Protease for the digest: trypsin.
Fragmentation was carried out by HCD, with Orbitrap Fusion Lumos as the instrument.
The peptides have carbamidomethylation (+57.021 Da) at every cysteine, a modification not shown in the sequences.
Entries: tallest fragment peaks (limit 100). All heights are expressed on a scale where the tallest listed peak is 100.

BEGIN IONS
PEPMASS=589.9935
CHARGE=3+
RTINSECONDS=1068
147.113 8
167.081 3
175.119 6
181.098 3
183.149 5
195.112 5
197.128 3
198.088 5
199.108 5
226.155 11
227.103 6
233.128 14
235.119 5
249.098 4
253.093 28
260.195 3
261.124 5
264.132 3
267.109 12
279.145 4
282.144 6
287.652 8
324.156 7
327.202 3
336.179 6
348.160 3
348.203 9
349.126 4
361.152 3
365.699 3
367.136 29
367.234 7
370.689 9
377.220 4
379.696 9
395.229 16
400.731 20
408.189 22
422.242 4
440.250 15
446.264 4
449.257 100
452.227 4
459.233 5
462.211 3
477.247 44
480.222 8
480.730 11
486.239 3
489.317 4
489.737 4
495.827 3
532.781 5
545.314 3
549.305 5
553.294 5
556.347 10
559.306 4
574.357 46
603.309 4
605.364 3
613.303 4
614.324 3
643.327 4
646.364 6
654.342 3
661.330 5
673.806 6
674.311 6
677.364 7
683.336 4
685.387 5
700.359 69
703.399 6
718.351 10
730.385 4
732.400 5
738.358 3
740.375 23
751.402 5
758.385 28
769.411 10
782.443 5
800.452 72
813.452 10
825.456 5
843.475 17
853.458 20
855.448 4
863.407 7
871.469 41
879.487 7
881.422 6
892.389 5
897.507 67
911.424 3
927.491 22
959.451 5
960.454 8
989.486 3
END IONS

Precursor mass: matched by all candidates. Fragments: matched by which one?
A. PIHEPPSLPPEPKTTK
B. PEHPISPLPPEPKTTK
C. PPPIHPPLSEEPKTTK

A: PIHEPPSLPPEPKTTK. Number of matched b and y ions: 15 for A, 13 for B and 4 for C.

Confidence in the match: 99%
Ion assignments:
147.113 → y1
574.357 → y5
703.399 → y6
800.452 → y7
400.731 → y7 2+
897.507 → y8
449.257 → y8 2+
646.364 → y12 2+
348.203 → b3
477.247 → b4
287.652 → b5 2+
336.179 → b6 2+
758.385 → b7
379.696 → b7 2+
871.469 → b8
556.347 → y5-H2O
685.387 → y6-H2O
782.443 → y7-H2O
879.487 → y8-H2O
440.250 → y8-H2O 2+
459.233 → b4-H2O
740.375 → b7-H2O
370.689 → b7-H2O 2+
853.458 → b8-H2O
183.149 → a2
730.385 → a7
843.475 → a8
195.112 → int PP
199.108 → int EP-CO
226.155 → int PK
227.103 → int EP
249.098 → int HE-H2O
264.132 → int PPS-H2O
267.109 → int HE
282.144 → int PPS
324.156 → int EPP
327.202 → int PKT
395.229 → int PPSL
549.305 → int PPEPK
654.342 → int PEPKTT